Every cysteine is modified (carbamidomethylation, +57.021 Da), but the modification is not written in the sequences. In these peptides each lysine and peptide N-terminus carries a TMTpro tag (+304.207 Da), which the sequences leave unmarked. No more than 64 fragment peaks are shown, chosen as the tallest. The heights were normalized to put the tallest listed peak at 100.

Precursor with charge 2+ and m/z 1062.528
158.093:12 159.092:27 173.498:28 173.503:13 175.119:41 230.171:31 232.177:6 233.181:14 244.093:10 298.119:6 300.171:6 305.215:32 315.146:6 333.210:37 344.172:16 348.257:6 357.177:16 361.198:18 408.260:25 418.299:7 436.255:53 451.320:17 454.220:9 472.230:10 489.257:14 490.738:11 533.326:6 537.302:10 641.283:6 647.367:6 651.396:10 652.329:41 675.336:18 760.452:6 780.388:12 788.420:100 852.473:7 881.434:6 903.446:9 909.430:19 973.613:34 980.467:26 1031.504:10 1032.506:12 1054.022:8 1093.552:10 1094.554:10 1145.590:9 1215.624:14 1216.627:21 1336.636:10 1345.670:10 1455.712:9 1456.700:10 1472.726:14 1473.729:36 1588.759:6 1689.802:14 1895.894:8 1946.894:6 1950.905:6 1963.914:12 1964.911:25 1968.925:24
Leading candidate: MTDQEAIQDLWQWR
Est. probability: 99%
Molecular formula: C88[13C]7H143N23[15N]2O28S
Theoretical neutral mass: 2123.0431 Da
Share of listed intensity explained: 60%
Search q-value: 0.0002
Order not fixed by the main ion series: none
Assigned peaks:
158.093 12 y1-NH3+
159.092 27 W immonium
173.498 28 ?
173.503 13 ?
175.119 41 y1+
230.171 31 ?
232.177 6 ?
233.181 14 ?
244.093 10 internal DQ
298.119 6 ?
300.171 6 internal LW
305.215 32 intact tag
315.146 6 internal WQ
333.210 37 ?
344.172 16 y2-NH3+
348.257 6 ?
357.177 16 internal IQD
361.198 18 y2+
408.260 25 a1+
418.299 7 ?
436.255 53 b1+
451.320 17 ?
454.220 9 ?
472.230 10 y3-NH3+
489.257 14 y3+
490.738 11 ?
533.326 6 ?
537.302 10 b2+
641.283 6 ?
647.367 6 ?
651.396 10 ?
652.329 41 b3+
675.336 18 y4+
760.452 6 ?
780.388 12 b4+
788.420 100 y5+
852.473 7 ?
881.434 6 a5+
903.446 9 y6+
909.430 19 b5+
973.613 34 ?
980.467 26 b6+
1031.504 10 y7+
1032.506 12 y7+ isotope
1054.022 8 p-NH3++
1093.552 10 b7+
1094.554 10 b7+ isotope
1145.590 9 ?
1215.624 14 y9+
1216.627 21 y9+ isotope
1336.636 10 b9+
1345.670 10 ?
1455.712 9 y11-NH3+
1456.700 10 ?
1472.726 14 y11+
1473.729 36 ?
1588.759 6 ?
1689.802 14 ?
1895.894 8 ?
1946.894 6 ?
1950.905 6 ?
1963.914 12 ?
1964.911 25 ?
1968.925 24 ?

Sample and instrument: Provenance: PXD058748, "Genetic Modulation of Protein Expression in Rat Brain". Organism of origin: Rattus norvegicus. Conditions of this sample: material: whole brain. Cleaved with trypsin. Spectra from Orbitrap Fusion, fragmentation method HCD.